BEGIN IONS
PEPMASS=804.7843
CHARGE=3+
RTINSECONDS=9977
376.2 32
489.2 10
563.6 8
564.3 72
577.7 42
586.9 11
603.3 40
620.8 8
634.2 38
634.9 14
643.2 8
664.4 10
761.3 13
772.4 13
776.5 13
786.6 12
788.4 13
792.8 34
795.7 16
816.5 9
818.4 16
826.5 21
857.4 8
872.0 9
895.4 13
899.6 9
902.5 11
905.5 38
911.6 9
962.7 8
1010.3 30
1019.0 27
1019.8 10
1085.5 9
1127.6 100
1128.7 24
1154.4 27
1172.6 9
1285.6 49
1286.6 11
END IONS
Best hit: TPSFGISAPQVSIPDVNVNLK[+229.1629]
Posterior probability: 90%
Elemental formula: C106[13C]4H179N26[15N]O33 | Theoretical neutral mass: 2411.3263 Da | Explained intensity: 72% | Backbone bonds with an ion: 8 of 20 | Protein match: Neuroblast differentiation-associated protein AHNAK (AHNAK, Q09666) | Measured neutral mass: 2411.331 Da
Fragment matches: y1 = 376.2, y2 = 489.2, y8^2+ = 564.3, b12-H2O^2+ = 577.7, b12^2+ = 586.9, y3 = 603.3, y9^2+ = 620.8, b13-H2O^2+ = 634.2, b13^2+ = 643.2, y10^2+ = 664.4, b8 = 761.3, y5 = 816.5, y13^2+ = 826.5, b18^2+ or y15^2+ = 905.5, b19^2+ = 962.7, b20-H2O^2+ = 1010.3, b20^2+ = 1019.0, b11 = 1085.5, y8 = 1127.6, y8 iso1 = 1128.7, b12 = 1172.6, b13 = 1285.6, b13 iso1 = 1286.6

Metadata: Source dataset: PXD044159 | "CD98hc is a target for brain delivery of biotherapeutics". Biological source: Homo sapiens. Protease used: trypsin. MS instrument: Orbitrap Fusion | fragmentation: CID. MS2 resolution: low (0.5 m/z tolerance).